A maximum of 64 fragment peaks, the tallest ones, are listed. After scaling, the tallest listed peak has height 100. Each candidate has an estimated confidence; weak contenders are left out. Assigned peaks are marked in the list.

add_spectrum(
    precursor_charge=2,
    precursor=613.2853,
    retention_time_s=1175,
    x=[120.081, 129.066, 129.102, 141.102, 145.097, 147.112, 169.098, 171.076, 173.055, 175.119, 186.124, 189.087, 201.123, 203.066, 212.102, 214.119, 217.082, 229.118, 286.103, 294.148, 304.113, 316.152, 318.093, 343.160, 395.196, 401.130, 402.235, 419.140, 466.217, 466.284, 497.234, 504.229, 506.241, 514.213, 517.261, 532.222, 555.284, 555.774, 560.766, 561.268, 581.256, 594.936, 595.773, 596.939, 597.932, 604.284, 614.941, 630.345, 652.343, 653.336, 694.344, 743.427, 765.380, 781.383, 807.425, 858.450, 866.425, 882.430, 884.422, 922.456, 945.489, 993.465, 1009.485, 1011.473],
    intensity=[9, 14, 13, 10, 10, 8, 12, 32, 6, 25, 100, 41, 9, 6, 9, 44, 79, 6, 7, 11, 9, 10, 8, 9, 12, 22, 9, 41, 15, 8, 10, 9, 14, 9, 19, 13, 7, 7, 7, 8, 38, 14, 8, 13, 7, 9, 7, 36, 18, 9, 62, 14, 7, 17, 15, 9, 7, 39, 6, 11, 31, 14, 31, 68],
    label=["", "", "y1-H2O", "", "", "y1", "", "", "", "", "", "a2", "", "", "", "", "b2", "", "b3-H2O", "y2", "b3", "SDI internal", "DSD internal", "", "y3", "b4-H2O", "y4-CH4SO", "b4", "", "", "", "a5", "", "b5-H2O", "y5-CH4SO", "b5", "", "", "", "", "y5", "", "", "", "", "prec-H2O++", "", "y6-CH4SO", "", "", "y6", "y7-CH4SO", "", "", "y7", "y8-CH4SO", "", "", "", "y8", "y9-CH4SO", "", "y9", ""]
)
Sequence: TDSDIIDATM(+15.99)K (secure)
Modifications: oxidation on M10; Chemical formula: C49H84N12O22S; Precursor error: +1.4 ppm; Matched intensity: 49%; Backbone bonds with an ion: 8 of 10; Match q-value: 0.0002; Measured neutral mass: 1224.556 Da

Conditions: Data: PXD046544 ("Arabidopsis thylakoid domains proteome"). The sample originates from Arabidopsis thaliana. Digested with trypsin. Fragmentation by HCD; spectra measured on Q Exactive.